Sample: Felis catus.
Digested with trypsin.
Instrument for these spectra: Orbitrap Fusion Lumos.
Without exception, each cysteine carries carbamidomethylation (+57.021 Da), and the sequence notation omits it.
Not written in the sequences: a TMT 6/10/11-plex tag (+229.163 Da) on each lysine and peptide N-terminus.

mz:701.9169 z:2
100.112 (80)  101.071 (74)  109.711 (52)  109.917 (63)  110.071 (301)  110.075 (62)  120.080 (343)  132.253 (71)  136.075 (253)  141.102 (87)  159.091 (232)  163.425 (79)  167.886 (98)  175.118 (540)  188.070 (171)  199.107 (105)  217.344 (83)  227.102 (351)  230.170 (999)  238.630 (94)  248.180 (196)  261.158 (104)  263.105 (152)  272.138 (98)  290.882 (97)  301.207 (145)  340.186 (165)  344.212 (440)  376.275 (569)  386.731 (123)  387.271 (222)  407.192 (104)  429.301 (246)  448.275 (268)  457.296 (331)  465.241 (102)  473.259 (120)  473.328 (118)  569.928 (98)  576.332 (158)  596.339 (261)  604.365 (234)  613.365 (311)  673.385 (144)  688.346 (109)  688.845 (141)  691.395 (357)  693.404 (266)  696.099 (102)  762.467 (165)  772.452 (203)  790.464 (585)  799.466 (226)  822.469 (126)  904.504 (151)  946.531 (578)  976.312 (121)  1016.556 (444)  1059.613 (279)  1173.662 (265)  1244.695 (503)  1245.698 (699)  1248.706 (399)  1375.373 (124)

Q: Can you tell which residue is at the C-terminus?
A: Arginine, i.e. R.

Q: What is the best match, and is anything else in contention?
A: NIFSVPEIVR
Assignment confidence: 99%

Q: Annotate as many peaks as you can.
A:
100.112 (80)[?]  101.071 (74)[?]  109.711 (52)[?]  109.917 (63)[?]  110.071 (301)[?]  110.075 (62)[?]  120.080 (343)[imm. F]  132.253 (71)[?]  136.075 (253)[?]  141.102 (87)[?]  159.091 (232)[?]  163.425 (79)[?]  167.886 (98)[?]  175.118 (540)[y1]  188.070 (171)[?]  199.107 (105)[internal-PE-CO]  217.344 (83)[?]  227.102 (351)[internal-PE]  230.170 (999)[tag ion]  238.630 (94)[?]  248.180 (196)[?]  261.158 (104)[internal-IF]  263.105 (152)[?]  272.138 (98)[?]  290.882 (97)[?]  301.207 (145)[?]  340.186 (165)[internal-PEI]  344.212 (440)[b1]  376.275 (569)[?]  386.731 (123)[?]  387.271 (222)[y3]  407.192 (104)[?]  429.301 (246)[a2]  448.275 (268)[?]  457.296 (331)[b2]  465.241 (102)[?]  473.259 (120)[?]  473.328 (118)[?]  569.928 (98)[?]  576.332 (158)[?]  596.339 (261)[y5-NH3]  604.365 (234)[b3]  613.365 (311)[y5]  673.385 (144)[b4-H2O]  688.346 (109)[?]  688.845 (141)[?]  691.395 (357)[b4]  693.404 (266)[p-NH3^2+]  696.099 (102)[?]  762.467 (165)[a5]  772.452 (203)[b5-H2O]  790.464 (585)[b5]  799.466 (226)[y7]  822.469 (126)[?]  904.504 (151)[?]  946.531 (578)[y8]  976.312 (121)[?]  1016.556 (444)[b7]  1059.613 (279)[y9]  1173.662 (265)[?]  1244.695 (503)[?]  1245.698 (699)[?]  1248.706 (399)[?]  1375.373 (124)[?]

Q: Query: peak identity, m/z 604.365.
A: The m/z 604.365 peak is b3, meaning the first 3 residues (NIF), charge 1+.

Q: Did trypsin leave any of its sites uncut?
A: No site was missed.

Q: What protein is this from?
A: Exocyst complex component 3 (EXOC3, A0ABI7VQD9), residues 118 to 127.